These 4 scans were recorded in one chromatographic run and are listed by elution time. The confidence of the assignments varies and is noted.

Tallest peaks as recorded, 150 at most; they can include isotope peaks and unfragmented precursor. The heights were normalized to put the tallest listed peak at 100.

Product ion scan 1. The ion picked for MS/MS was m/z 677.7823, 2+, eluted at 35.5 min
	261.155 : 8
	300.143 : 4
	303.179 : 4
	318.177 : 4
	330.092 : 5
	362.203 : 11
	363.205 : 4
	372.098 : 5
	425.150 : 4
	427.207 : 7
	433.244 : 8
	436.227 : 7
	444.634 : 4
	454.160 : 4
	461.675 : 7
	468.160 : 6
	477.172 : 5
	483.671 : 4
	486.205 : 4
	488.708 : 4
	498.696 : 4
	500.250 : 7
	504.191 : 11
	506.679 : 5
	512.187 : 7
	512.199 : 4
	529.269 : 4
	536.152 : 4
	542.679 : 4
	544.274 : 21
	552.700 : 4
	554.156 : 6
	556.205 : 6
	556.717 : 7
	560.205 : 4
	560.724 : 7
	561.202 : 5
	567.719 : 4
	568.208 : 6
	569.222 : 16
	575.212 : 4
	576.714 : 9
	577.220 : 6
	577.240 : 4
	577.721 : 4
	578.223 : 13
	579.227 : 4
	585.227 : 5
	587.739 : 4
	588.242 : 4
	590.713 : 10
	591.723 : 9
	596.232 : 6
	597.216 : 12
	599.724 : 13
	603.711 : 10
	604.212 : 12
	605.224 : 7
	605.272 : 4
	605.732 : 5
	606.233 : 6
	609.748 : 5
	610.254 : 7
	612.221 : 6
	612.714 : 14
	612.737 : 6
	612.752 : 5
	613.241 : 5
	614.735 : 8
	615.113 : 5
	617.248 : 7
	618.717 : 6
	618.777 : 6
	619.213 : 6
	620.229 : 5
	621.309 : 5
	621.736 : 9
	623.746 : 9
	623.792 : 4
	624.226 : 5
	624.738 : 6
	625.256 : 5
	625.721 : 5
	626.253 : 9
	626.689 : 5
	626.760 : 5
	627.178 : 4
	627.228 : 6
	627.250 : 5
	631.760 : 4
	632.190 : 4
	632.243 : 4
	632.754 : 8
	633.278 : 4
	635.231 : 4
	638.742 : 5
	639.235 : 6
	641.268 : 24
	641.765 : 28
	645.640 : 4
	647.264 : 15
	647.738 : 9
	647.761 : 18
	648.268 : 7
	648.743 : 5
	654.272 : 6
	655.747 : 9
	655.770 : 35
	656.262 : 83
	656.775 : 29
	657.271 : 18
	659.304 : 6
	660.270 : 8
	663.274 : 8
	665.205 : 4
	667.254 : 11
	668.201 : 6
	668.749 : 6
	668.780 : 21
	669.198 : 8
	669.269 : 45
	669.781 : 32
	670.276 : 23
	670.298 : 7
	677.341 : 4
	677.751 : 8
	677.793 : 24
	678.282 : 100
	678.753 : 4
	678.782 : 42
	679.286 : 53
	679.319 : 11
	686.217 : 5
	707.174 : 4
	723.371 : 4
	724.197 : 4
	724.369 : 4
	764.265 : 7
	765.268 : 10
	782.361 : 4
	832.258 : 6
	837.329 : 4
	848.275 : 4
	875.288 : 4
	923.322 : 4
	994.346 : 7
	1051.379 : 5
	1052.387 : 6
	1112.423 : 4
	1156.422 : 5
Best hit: unidentified

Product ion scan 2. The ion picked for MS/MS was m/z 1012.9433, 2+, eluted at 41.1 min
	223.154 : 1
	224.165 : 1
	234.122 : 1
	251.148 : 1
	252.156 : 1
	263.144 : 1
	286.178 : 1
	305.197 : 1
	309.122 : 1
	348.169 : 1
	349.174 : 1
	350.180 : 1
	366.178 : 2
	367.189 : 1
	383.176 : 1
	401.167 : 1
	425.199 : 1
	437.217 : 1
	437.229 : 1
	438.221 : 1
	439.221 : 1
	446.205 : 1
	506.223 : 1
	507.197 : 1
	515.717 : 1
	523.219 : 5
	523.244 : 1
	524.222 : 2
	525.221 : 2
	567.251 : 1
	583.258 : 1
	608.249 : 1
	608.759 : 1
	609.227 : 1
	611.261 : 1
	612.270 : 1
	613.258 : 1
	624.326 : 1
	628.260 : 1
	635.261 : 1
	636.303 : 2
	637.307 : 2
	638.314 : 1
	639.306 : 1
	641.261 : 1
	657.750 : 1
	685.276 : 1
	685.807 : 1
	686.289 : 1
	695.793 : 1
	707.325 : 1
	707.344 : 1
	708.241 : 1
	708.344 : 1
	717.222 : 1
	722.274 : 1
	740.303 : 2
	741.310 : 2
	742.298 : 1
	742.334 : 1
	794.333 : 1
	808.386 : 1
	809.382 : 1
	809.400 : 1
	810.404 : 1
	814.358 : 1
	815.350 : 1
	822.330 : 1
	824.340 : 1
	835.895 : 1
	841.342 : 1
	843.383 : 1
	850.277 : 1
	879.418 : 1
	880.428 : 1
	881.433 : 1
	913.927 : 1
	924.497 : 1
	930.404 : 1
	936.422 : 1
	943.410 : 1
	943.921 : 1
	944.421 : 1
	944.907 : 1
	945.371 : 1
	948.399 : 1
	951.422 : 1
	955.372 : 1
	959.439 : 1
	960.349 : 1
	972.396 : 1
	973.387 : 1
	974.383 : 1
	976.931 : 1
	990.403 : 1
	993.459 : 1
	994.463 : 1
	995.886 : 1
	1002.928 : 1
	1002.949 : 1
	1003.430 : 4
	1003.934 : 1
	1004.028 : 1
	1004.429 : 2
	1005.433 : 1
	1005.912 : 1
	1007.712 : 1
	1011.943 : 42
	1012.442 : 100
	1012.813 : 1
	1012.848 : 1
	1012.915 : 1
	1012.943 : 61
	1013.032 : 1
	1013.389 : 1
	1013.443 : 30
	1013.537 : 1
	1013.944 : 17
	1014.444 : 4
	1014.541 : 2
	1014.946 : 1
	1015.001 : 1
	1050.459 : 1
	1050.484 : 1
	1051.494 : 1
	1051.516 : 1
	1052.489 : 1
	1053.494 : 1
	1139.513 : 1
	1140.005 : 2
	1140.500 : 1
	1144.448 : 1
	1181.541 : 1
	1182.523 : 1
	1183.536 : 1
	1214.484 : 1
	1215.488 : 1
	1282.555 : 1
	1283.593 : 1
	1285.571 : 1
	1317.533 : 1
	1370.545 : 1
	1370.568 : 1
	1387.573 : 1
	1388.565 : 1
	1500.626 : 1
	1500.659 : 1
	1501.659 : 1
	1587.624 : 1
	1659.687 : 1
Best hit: no confident match
A peptide near this m/z would explain some peaks: HLDAC[Propionamide]ETMGNATAIC[Propionamide]SDK (2+), giving b(2) 251.15, y(3) 349.17, b(3) 366.18, b(4) 437.22, y(4) 523.22, b(5) 611.26, y(5) 636.30, y(6) 707.34, b(6) 740.30, y(7) 808.39, y(8) 879.42, b(8) 972.40, y(10) 1050.48

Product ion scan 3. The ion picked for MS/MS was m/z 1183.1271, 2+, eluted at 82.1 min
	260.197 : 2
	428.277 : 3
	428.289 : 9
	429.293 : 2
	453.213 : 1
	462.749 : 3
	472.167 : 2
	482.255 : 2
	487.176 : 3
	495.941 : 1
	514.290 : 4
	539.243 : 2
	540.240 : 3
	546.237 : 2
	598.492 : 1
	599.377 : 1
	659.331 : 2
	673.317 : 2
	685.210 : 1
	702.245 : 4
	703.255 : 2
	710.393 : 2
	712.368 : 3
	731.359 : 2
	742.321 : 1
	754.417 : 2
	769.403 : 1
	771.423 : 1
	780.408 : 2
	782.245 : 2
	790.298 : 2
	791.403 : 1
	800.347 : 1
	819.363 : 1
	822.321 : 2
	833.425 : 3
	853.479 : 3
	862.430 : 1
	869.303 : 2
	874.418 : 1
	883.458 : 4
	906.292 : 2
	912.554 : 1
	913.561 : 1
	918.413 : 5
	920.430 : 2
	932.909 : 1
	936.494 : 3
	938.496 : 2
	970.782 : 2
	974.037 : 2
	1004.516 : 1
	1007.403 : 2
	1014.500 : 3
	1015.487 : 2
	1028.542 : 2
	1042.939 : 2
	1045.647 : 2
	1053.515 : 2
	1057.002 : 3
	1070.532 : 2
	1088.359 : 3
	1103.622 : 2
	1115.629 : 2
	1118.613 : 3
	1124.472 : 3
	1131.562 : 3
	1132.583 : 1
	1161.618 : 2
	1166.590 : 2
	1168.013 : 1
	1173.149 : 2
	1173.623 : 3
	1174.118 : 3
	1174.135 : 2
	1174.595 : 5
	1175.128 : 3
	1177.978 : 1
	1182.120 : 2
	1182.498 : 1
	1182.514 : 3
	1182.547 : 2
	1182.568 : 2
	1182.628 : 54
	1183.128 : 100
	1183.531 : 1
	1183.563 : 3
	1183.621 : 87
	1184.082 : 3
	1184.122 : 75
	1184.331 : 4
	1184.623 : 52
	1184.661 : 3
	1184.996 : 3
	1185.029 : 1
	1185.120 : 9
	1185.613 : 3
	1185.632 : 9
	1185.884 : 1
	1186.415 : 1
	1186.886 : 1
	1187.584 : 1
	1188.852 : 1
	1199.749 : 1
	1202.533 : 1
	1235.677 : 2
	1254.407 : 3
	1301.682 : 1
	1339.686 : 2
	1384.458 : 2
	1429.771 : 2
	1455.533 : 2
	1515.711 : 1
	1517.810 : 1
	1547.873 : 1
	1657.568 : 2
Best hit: no confident match

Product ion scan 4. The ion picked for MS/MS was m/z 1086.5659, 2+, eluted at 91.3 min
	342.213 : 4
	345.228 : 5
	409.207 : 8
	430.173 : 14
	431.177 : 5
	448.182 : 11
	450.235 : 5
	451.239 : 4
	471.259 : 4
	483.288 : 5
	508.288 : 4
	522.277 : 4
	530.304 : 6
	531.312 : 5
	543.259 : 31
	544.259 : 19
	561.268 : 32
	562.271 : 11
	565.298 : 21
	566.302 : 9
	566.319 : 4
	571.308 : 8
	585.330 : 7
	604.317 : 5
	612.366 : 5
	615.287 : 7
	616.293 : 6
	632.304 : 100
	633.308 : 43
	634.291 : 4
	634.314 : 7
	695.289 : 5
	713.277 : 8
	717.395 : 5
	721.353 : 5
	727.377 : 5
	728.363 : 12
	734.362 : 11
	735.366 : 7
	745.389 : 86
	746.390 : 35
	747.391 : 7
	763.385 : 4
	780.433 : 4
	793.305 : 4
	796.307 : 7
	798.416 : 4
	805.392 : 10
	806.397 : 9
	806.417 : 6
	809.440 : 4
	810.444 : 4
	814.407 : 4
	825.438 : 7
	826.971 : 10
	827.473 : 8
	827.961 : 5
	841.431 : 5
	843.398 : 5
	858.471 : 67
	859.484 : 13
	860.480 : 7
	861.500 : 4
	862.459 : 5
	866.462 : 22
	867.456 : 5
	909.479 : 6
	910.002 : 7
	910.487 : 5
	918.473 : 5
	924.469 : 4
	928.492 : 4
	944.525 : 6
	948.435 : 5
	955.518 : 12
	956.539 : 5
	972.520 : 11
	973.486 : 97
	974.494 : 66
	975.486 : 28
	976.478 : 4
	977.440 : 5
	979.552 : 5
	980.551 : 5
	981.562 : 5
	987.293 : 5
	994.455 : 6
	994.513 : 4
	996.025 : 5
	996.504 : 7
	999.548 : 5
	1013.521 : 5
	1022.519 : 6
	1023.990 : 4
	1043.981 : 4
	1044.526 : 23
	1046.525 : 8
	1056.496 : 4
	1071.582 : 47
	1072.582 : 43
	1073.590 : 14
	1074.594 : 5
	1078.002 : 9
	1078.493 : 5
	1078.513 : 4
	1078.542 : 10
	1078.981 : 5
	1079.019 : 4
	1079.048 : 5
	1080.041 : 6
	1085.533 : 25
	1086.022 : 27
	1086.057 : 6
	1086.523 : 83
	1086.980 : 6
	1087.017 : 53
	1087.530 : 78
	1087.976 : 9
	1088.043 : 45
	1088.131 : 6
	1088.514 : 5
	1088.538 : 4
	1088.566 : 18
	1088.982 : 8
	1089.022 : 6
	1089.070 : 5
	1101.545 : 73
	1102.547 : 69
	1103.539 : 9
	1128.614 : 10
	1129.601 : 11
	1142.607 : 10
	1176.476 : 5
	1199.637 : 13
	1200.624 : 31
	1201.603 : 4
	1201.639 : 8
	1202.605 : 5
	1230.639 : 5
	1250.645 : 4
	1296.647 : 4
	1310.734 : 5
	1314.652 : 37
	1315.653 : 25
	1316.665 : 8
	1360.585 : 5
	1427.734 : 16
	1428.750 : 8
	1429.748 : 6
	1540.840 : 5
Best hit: EEIARQAAKMADEAILQER
Certainty: leaning
Also possible: nothing close
Annotation:
y(7): 858.47
y(8): 973.49
y(9): 1044.53
b(6): 727.38
b(7): 798.42
b(11): 1199.64
b(12): 1314.65
b(15)²⁺: 814.41
y(7)-NH3: 841.43
y(13)-H2O: 1427.73
y(18)-NH3²⁺: 1013.52
b(9)-H2O: 979.55
b(12)-H2O: 1296.65
b(15)-H2O²⁺: 805.39
y(8) 13C: 974.49
b(9)-H2O 13C: 980.55
b(9)-H2O 13C2: 981.56
b(12) 13C: 1315.65
b(12) 13C2: 1316.67
Probable second peptide in the scan: FADDTYTESYISTIGVDFK (2+), giving y(3) 409.21, y(5) 565.30, b(6) 713.28, y(8) 866.46, y(10) 1142.61

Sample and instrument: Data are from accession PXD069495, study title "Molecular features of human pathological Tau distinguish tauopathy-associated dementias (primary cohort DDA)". This one is from Homo sapiens. Cortex homogenised, sarkosyl-insoluble fraction isolated by ultracentrifugation, FASP trypsin digestion with acrylamide alkylation, C18 desalting; nanoElute C18 90 min gradient on timsTOF Pro in DDA-PASEF mode. Recorded for this sample: material: cerebral cortex; clinical group: chronic traumatic encephalopathy; extract: sarkosyl-insoluble fraction. Digested with trypsin. The experiment used timsTOF Pro as its mass spectrometer.